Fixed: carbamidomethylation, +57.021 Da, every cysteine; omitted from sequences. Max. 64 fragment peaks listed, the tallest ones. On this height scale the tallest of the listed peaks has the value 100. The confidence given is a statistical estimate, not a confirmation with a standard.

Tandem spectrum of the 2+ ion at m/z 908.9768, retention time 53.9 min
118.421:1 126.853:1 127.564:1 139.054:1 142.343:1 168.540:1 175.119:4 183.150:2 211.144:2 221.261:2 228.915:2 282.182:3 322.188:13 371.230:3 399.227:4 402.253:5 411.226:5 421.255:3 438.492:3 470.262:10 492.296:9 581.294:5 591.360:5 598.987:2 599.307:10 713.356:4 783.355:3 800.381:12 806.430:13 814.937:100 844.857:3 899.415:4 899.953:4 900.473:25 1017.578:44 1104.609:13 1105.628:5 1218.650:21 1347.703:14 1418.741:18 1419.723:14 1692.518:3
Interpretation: TSPIAENSPETVVAVFR
Estimated confidence: 0.99
Formula: C80H129N21O27 | Calculated mass: 1815.9367 Da | Protein match: Protocadherin beta-7 (PCDHB7, Q9Y5E2) | Location: 353-369 | Taxon: Homo sapiens | Neutral mass: 1815.939 Da | Order not shown by the fragments: T1-S2, P3-I4, P9-V12
Explained peaks:
- y1, 175.119
- PI-CO internal, 183.150
- PI internal, 211.144
- PIA internal, 282.182
- y2, 322.188
- a4, 371.230
- b4, 399.227
- PIAE internal, 411.226
- y3, 421.255
- b5, 470.262
- y4, 492.296
- b6-H2O, 581.294
- y5, 591.360
- b6, 599.307
- b7, 713.356
- b8-NH3, 783.355
- b8, 800.381
- y15-NH3 2+, 806.430
- y15 2+, 814.937
- p-NH3 2+, 900.473
- y9, 1017.578
- y10, 1104.609
- y11, 1218.650
- y12, 1347.703
- y13, 1418.741

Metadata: Derived from Homo sapiens. These are HCD spectra.